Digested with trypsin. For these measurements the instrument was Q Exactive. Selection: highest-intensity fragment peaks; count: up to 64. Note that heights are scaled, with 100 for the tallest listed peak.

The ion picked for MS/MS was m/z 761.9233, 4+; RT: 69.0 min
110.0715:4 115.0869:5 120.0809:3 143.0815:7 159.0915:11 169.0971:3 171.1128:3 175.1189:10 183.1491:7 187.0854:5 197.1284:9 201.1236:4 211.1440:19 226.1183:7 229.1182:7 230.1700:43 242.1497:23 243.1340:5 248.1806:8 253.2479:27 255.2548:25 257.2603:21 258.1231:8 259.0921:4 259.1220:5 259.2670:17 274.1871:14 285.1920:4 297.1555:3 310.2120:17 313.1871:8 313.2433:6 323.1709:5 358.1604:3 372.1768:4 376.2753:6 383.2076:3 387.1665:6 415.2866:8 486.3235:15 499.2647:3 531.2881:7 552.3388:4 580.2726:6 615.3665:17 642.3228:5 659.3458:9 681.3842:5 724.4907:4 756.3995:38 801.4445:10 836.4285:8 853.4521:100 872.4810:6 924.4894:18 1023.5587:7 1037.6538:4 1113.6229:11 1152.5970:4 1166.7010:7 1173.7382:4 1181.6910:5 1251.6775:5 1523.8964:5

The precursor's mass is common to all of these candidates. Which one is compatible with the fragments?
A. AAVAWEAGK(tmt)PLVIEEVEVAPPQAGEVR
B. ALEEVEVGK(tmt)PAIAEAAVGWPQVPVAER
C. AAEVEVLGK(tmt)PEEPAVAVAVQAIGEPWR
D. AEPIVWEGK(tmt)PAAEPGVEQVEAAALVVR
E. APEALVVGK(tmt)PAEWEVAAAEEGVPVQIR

A: AAVAWEAGK(tmt)PLVIEEVEVAPPQAGEVR. b and y ions matched to peaks: 15 for A, 1 for B, 2 for C, 2 for D and 2 for E.

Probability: 0.99
Explained peaks:
m/z 115.0869: a2
m/z 143.0815: b2
m/z 159.0915: immonium W
m/z 169.0971: int(AP)
m/z 171.1128: int(AV)
m/z 175.1189: y1
m/z 183.1491: int(PL-CO)
m/z 201.1236: int(EV-CO)
m/z 211.1440: int(PL)
m/z 226.1183: int(PQ)
m/z 229.1182: int(EV)
m/z 230.1700: whole tag
m/z 242.1497: b3
m/z 243.1340: int(IE)
m/z 258.1231: int(AW)
m/z 259.0921: int(EE)
m/z 274.1871: y2
m/z 285.1920: a4
m/z 297.1555: int(PQA)
m/z 310.2120: int(PLV)
m/z 313.1871: b4
m/z 323.1709: int(PPQ)
m/z 358.1604: int(EEV)
m/z 372.1768: int(IEE)
m/z 387.1665: int(AWE)
m/z 415.2866: int(GK(tmt))
m/z 486.3235: int(AGK(tmt))
m/z 499.2647: b5
m/z 531.2881: y5
m/z 552.3388: int(PLVIE)
m/z 580.2726: int(PPQAGE)
m/z 615.3665: int(EAGK(tmt))
m/z 642.3228: y6-NH3
m/z 659.3458: y6
m/z 681.3842: int(PLVIEE)
m/z 756.3995: y7
m/z 836.4285: y8-NH3
m/z 853.4521: y8
m/z 924.4894: y9
m/z 1023.5587: y10
m/z 1113.6229: b9
m/z 1152.5970: y11
m/z 1251.6775: y12